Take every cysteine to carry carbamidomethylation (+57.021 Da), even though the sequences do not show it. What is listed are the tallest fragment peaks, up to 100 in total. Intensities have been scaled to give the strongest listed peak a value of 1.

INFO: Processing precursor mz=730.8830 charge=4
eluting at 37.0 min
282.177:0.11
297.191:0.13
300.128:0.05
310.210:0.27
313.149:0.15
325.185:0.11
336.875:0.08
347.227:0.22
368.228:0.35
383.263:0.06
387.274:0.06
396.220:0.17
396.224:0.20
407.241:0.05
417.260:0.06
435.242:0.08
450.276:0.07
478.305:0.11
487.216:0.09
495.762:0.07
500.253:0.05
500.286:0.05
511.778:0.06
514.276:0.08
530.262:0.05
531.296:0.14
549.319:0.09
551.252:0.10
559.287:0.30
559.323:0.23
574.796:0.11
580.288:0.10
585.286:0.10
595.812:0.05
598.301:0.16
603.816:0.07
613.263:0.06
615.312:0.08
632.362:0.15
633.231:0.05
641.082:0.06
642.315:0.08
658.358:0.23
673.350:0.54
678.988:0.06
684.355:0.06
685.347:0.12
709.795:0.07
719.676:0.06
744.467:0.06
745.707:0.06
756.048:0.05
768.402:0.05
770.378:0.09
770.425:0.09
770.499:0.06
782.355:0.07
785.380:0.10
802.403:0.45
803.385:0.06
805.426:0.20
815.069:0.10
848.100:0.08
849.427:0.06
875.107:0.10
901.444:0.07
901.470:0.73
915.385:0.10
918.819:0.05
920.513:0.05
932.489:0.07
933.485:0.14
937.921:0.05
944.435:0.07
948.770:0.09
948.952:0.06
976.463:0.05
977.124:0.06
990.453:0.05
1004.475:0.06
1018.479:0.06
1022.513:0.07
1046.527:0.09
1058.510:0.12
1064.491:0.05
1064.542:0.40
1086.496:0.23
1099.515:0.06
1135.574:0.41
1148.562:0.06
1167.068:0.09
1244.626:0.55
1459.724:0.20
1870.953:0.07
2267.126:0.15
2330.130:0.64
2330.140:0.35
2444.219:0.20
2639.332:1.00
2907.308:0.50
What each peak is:
y3 +VTK 347.227
y6 +GEV 632.362
y8 +YH 932.489
y9 +N 1046.527
y11 +PT 1244.626
y21 2330.130
y22³⁺ +L 815.069
y23³⁺ +V 848.100
y24 +P 2639.332
b3 +API 282.177
b5 +PV 478.305
IPV internal 310.210
PTN internal 313.149
PTVHY internal 598.301
Assignment: APIPVLPTVHYNM(ox)GGIPTNYHGEVVTK
Estimated probability: 0.90
Could also be: n/a
Modifications: oxidation on M13
Calculated mass: 2919.4953 Da
Matched intensity: 25%
Bond coverage: 9 of 26
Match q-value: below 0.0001
Source protein: Succinate dehydrogenase flavoprotein subunit (CCNA_03642, A0A0H3CCQ9)
Position in protein: 346-372
Measured neutral mass: 2919.503 Da
Probable second peptide in the scan: GGPLAYVQDGDVIR, 2+, precursor 730.38. Ions: b4 325.185, y3 387.274, b5 396.224, b6 559.287, y5 559.323, b7 658.358, y7 802.403, b9 901.444, y8 901.470, y9 1064.542, y10 1135.574

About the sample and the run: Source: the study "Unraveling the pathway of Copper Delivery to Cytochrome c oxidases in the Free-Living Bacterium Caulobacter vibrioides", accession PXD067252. Source organism: Caulobacter vibrioides NA1000. Digested with trypsin. Instrument of acquisition: timsTOF Pro.